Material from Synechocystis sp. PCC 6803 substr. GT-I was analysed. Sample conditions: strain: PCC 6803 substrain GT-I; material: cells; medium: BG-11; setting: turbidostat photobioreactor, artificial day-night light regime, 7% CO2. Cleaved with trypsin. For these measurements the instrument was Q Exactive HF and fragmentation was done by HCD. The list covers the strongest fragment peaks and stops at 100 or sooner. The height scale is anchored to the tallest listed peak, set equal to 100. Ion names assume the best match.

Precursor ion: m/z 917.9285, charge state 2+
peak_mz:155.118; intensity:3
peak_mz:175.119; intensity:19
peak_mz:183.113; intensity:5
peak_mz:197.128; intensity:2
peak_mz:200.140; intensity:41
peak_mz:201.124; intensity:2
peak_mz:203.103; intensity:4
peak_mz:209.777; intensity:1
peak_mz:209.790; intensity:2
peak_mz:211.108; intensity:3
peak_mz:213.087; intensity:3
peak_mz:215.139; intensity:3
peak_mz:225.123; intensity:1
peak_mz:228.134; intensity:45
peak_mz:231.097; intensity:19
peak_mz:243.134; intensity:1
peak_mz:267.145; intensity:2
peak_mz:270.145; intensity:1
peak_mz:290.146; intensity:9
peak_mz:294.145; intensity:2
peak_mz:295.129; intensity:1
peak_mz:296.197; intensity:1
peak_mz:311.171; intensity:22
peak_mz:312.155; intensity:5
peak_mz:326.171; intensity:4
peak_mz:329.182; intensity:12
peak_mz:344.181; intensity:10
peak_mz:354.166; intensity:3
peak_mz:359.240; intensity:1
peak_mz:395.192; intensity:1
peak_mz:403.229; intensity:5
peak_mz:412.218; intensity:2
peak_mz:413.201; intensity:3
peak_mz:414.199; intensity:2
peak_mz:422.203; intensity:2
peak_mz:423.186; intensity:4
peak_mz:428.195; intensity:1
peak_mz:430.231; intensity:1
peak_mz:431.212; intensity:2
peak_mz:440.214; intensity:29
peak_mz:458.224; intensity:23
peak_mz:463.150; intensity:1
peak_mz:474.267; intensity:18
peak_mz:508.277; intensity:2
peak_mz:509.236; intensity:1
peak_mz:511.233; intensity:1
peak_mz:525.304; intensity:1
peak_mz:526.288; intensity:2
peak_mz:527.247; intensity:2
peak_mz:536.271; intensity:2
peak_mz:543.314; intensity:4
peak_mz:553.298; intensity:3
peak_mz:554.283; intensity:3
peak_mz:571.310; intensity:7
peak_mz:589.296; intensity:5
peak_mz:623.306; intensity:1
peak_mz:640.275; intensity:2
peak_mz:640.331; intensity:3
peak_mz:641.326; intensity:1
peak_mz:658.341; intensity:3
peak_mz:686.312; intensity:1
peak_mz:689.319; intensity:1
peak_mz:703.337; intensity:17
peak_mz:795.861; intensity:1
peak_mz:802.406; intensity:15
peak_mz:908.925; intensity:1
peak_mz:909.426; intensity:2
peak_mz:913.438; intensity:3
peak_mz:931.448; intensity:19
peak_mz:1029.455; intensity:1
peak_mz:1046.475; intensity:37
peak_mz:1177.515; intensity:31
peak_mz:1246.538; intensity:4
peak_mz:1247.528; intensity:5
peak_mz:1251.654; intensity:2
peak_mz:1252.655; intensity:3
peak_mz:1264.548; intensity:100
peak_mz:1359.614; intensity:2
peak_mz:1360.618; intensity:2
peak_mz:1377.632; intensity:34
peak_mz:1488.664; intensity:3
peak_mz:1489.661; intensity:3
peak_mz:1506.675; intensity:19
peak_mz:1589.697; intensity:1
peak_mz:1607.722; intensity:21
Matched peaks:
y1: 175.119
IS-18 internal: 183.113
LT-18 internal: 197.128
a2: 200.140
IS internal: 201.124
TE-28 internal: 203.103
b2-17: 211.108
TE-18 internal: 213.087
LT internal: 215.139
EI-18 internal: 225.123
b2: 228.134
TE internal: 231.097
EI internal: 243.134
y2: 290.146
b3-18: 311.171
b3-17: 312.155
LTE-18 internal: 326.171
b3: 329.182
LTE internal: 344.181
y3: 403.229
NDAI internal: 414.199
a4: 430.231
TEIS internal: 431.212
b4-18: 440.214
b4: 458.224
SMDE internal: 463.150
y4: 474.267
a5: 543.314
b5-18: 553.298
b5-17: 554.283
b5: 571.310
y5: 589.296
b6-18: 640.331
b6: 658.341
y6-17: 686.312
y12(2+): 689.319
y6: 703.337
y7: 802.406
precursor-18(2+): 908.925
precursor-18(2+) M+1: 909.426
y8-18: 913.438
y8: 931.448
y9-17: 1029.455
y9: 1046.475
y10: 1177.515
y11-17: 1247.528
y11: 1264.548
y12-18: 1359.614
y12-18 M+1: 1360.618
y12: 1377.632
y13-18: 1488.664
y13-18 M+1: 1489.661
y13: 1506.675
y14: 1607.722
Peptide candidates:
1. NLTEISMDEVNDAIDR, probability 99%
Molecular formula: C74H123N21O31S; Calculated monoisotopic mass: 1833.8415 Da; Mass error: +0.5 ppm; Cleavages seen: 14 of 15; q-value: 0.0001; Observed mass: 1833.842 Da; Order not shown by the fragments: N1-L2